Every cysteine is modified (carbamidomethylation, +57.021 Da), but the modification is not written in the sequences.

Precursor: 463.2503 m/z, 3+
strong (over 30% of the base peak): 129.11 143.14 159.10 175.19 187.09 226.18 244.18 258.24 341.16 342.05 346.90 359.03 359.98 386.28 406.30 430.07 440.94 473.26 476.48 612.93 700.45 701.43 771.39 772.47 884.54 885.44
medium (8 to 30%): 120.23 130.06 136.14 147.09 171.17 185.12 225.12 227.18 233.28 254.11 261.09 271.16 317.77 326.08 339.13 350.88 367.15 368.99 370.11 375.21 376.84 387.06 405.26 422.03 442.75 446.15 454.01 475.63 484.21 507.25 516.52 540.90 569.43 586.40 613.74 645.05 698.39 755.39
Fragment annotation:
m/z 175.19: y1 +R
m/z 375.21: y3 +SI
m/z 476.48: y4 +T
m/z 700.45: y6 +SH
m/z 350.88: y6++
m/z 771.39: y7 +A
m/z 386.28: y7++
m/z 258.24: y7+++
m/z 884.54: y8 +L
m/z 442.75: y8++
m/z 516.52: y9++ +M(ox)
m/z 645.05: y12++ +SGL
m/z 187.09: b2 +VS
m/z 244.18: b3 +G
m/z 226.18: b3-H2O
m/z 159.10: a2
m/z 507.25: b10++ or y9-H2O++
m/z 885.44: y8 isotope
Likeliest peptide: VSGLM(ox)LASHTSIR
Assignment confidence: confident
Calculated mass: 1386.7289 Da | Precursor mass error: +0.1 ppm | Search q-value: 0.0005

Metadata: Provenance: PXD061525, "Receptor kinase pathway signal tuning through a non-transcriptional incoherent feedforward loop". The material is from Arabidopsis thaliana. Sample conditions: treatment: mock; material: seedlings; time: 2 h treatment; extract: anti-GFP immunoprecipitate, MAKR5 gel band 60-100 kDa. Proteolysis: trypsin. Acquisition instrument: Orbitrap Fusion. Expect fragment mass errors of up to 0.5 m/z.